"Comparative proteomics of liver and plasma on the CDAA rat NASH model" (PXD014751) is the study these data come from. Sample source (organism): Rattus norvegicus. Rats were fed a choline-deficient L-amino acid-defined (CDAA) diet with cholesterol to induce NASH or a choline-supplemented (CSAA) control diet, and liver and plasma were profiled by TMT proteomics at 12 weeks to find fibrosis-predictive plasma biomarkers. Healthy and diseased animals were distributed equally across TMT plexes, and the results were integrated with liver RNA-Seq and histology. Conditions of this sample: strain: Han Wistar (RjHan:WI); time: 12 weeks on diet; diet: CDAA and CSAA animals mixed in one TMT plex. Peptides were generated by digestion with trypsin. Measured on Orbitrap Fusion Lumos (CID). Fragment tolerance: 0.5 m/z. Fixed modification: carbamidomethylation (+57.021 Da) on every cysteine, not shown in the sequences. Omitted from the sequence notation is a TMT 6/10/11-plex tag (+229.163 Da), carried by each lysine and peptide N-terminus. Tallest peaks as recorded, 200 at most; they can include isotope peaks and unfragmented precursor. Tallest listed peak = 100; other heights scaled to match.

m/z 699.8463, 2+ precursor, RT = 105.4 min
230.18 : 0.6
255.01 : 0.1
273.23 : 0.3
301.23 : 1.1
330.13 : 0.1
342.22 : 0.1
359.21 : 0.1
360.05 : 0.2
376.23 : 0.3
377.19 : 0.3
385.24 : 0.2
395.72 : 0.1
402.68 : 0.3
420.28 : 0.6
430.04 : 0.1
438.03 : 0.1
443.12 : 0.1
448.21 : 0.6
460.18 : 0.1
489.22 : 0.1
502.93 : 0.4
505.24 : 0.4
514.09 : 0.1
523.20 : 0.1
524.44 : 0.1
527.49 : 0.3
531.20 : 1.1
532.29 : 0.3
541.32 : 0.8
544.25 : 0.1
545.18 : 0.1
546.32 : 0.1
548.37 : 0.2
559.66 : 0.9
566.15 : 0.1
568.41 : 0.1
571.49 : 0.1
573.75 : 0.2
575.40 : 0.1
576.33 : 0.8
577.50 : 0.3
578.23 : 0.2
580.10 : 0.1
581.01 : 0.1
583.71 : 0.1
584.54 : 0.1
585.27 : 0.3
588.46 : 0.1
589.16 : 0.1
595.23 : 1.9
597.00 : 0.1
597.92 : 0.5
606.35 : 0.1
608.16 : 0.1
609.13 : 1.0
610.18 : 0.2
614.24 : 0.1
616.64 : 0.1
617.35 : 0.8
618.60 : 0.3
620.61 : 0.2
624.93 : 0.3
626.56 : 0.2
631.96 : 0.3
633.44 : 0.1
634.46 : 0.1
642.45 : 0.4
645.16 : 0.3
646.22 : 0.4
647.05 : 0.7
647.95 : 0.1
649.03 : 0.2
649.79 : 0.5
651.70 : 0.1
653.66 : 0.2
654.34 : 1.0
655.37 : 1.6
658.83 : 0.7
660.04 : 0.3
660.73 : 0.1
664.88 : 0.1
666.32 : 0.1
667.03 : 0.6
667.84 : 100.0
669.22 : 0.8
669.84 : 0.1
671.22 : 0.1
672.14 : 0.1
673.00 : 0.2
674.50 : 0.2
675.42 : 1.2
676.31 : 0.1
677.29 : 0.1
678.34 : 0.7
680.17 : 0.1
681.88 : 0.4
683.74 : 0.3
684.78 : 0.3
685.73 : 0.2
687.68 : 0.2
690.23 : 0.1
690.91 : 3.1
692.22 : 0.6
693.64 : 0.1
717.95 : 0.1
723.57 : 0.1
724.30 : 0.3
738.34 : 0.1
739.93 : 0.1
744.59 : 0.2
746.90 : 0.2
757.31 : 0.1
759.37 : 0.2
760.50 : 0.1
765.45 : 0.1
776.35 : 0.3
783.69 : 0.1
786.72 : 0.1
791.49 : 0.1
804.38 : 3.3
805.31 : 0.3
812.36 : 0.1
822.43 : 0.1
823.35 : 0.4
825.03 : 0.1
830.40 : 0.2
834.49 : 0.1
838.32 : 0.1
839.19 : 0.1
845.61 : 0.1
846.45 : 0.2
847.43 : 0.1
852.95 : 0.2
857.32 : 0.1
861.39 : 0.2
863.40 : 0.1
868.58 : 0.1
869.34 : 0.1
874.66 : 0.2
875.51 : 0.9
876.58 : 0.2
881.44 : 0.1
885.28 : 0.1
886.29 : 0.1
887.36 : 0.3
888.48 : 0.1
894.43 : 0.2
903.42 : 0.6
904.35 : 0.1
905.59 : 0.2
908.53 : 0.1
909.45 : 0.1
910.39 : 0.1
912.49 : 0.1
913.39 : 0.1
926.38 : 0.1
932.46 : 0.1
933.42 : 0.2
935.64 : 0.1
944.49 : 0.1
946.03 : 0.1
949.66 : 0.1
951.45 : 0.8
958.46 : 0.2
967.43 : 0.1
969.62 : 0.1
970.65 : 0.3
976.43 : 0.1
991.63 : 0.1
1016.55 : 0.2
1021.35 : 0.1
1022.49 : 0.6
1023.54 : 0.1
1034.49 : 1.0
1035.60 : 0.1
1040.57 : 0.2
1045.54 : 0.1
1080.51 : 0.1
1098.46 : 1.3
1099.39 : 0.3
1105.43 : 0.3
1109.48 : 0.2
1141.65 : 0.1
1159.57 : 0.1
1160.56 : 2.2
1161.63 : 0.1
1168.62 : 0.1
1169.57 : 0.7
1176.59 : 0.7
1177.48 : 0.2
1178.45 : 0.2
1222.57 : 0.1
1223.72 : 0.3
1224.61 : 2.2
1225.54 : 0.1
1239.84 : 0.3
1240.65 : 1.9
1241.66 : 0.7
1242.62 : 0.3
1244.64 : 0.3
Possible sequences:
#1 AFGAVEAM[+15.9949]SDR: probable
Modified residues: oxidation on M8 | Monoisotopic mass: 1397.6812 Da | Error: -2.3 ppm | Cleavages seen: 2 of 10 | Measured neutral mass: 1397.678 Da
Fragment ions: b6 804.38, b10 1224.61, precursor-H2O++ 690.91, b6 isotope 805.31, b10 isotope 1225.54